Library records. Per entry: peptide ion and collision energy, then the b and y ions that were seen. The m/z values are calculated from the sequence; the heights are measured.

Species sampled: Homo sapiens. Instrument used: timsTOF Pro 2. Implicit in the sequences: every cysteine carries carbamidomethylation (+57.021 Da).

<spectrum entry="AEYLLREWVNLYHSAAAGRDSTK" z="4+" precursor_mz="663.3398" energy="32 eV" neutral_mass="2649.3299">
<m_z>335.193 364.150 373.713 438.730 450.219 477.234 482.246 531.274 550.776 580.809 590.318 632.307 637.830 663.342 688.849 694.372 734.379 745.871 746.420 795.405 805.416 844.433 875.462 876.453 963.485 994.505 1061.542 1100.544 1158.580 1160.610 1274.653 1387.737 1550.800</m_z>
<y>30.5 8.0 35.3 27.9 27.3 24.1 58.6 24.1 74.5 11.7 11.1 30.5 9.0 100.0 30.0 18.6 18.6 31.0 20.7 39.8 16.7 13.0 10.1 26.0 11.9 16.7 19.1 17.2 18.8 16.7 7.7 2.9 5.8</y>
<assignment>"y3" "b3" "b6^2+" "y9^2+" "y4" "b4" "y10^2+" "b8^2+" "y11^2+" "b9^2+" "b5" "y12^2+" "b10^2+" "y6" "y13^2+" "b11^2+" "y7" "y14^2+" "b6" "y15^2+" "y8" "b13^2+" "b7" "y9" "y10" "b17^2+" "b8" "y11" "b20^2+" "b9" "b10" "b11" "b12"</assignment>
</spectrum>

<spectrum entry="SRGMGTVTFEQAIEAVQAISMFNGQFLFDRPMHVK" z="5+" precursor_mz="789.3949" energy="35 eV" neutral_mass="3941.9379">
<m_z>432.202 469.232 514.281 571.811 590.271 597.782 611.333 633.301 689.340 737.885 754.364 767.435 789.883 790.388 794.906 839.417 868.440 882.461 933.961 937.456 938.965 977.477 1029.530 1034.019 1066.499 1069.537 1133.567 1183.101 1194.557 1218.619 1265.594 1283.141 1375.201 1378.678 1417.741 1677.827</m_z>
<y>11.7 41.3 44.7 66.5 30.1 53.4 18.0 36.9 100.0 62.2 40.8 18.9 24.3 73.3 49.0 53.9 86.9 62.2 54.3 43.7 51.0 53.9 37.9 54.3 32.0 60.2 36.4 44.7 31.5 41.7 39.8 49.5 42.2 16.5 32.5 42.7</y>
<assignment>"b4" "b9^2+" "y4" "y9^2+" "b6" "b11^2+" "y5" "b12^2+" "b7" "y12^2+" "b14^2+" "y6" "b15^2+" "b8" "y13^2+" "b16^2+" "y14^2+" "y7" "y15^2+" "b9" "b18^2+" "y16^2+" "y8" "y17^2+" "b10" "y18^2+" "y19^2+" "y20^2+" "b11" "y21^2+" "b12" "y22^2+" "y24^2+" "b13" "y11" "b16"</assignment>
</spectrum>

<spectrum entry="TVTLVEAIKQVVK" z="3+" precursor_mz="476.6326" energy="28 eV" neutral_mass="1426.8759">
<m_z>345.250 357.747 473.308 507.321 563.863 601.403 614.387 663.921 714.487 785.524 914.567 1013.635</m_z>
<y>54.9 46.2 64.6 100.0 40.2 25.9 51.1 39.5 22.9 21.8 32.0 31.6</y>
<assignment>"y3" "y6^2+" "y4" "y9^2+" "y10^2+" "y5" "y11^2+" "y12^2+" "y6" "y7" "y8" "y9"</assignment>
</spectrum>

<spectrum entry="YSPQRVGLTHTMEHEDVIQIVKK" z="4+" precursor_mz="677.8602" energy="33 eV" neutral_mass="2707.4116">
<m_z>275.208 570.301 604.854 615.419 620.825 632.315 728.503 785.419 819.396 827.571 941.431 942.598 990.965 1002.537 1047.507 1168.079 1208.700</m_z>
<y>75.4 67.8 65.5 26.3 45.6 56.2 34.5 52.1 100.0 59.1 70.2 44.4 71.9 44.4 56.2 47.9 13.5</y>
<assignment>"y2" "b10^2+" "y10^2+" "y5" "b11^2+" "b5" "y6" "y13^2+" "b14^2+" "y7" "b16^2+" "y8" "b17^2+" "b9" "b18^2+" "b20^2+" "y10"</assignment>
</spectrum>

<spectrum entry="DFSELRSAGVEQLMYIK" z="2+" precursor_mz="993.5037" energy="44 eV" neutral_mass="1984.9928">
<m_z>260.197 423.260 554.301 795.443 906.432 1023.554 1080.576 1191.564</m_z>
<y>100.0 90.5 79.0 57.9 41.1 9.5 44.2 31.6</y>
<assignment>"y2" "y3" "y4" "y6" "b8" "y8" "y9" "b11"</assignment>
</spectrum>

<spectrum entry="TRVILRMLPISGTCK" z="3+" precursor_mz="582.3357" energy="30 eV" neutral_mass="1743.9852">
<m_z>307.143 370.250 470.309 540.839 552.245 597.381 640.897 665.329 669.408 694.891 719.932 744.425 762.381 799.947 870.534 1006.506</m_z>
<y>100.0 53.4 27.0 82.5 50.2 90.5 46.0 41.8 49.7 59.3 51.3 48.7 27.0 39.2 38.6 24.3</y>
<assignment>"y2" "b6^2+" "b4" "b9^2+" "y5" "b10^2+" "b11^2+" "y6" "b12^2+" "y12^2+" "b13^2+" "y13^2+" "y7" "b14^2+" "b7" "y9"</assignment>
</spectrum>

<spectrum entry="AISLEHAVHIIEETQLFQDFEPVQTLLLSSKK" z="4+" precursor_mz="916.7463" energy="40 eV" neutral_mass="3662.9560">
<m_z>272.160 449.272 479.759 509.319 514.287 536.301 562.356 592.843 607.379 651.346 657.364 675.440 721.886 722.383 745.435 772.409 836.439 866.978 889.572 892.981 940.512 958.510 966.515 997.054 1017.630 1030.544 1088.058 1111.607 1184.679 1213.751 1226.113 1240.650 1297.192 1342.794 1495.269</m_z>
<y>53.7 44.8 44.8 90.0 61.2 66.7 61.7 100.0 62.7 44.3 9.0 22.4 64.7 45.8 22.9 66.7 45.8 22.4 35.3 34.8 46.3 25.4 48.3 43.3 36.3 41.8 46.3 44.3 37.3 37.8 46.3 29.9 33.8 5.0 43.8</y>
<assignment>"b3" "y4" "b9^2+" "y9^2+" "b5" "b10^2+" "y5" "b11^2+" "y11^2+" "b6" "b12^2+" "y6" "b13^2+" "b7" "y13^2+" "b14^2+" "b15^2+" "y15^2+" "y8" "b16^2+" "y16^2+" "b9" "b17^2+" "y17^2+" "y9" "b18^2+" "b19^2+" "y19^2+" "b11" "y11" "b21^2+" "y21^2+" "y22^2+" "y12" "b26^2+"</assignment>
</spectrum>

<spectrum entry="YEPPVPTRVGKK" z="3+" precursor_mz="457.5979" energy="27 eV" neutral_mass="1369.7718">
<m_z>293.113 393.253 487.219 491.314 539.840 784.388 785.499 884.568 981.620</m_z>
<y>56.1 100.0 33.8 89.8 64.4 77.1 38.2 36.9 6.4</y>
<assignment>"b2" "y7^2+" "b4" "y9^2+" "y10^2+" "b7" "y7" "y8" "y9"</assignment>
</spectrum>

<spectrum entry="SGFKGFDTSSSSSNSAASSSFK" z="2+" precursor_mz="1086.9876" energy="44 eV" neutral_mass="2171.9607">
<m_z>381.213 420.224 624.314 739.341 840.389 927.421 1014.453 1246.555 1549.661</m_z>
<y>10.1 89.0 75.2 33.9 47.7 100.0 64.2 59.6 37.6</y>
<assignment>"y3" "b4" "b6" "b7" "b8" "b9" "b10" "y13" "y16"</assignment>
</spectrum>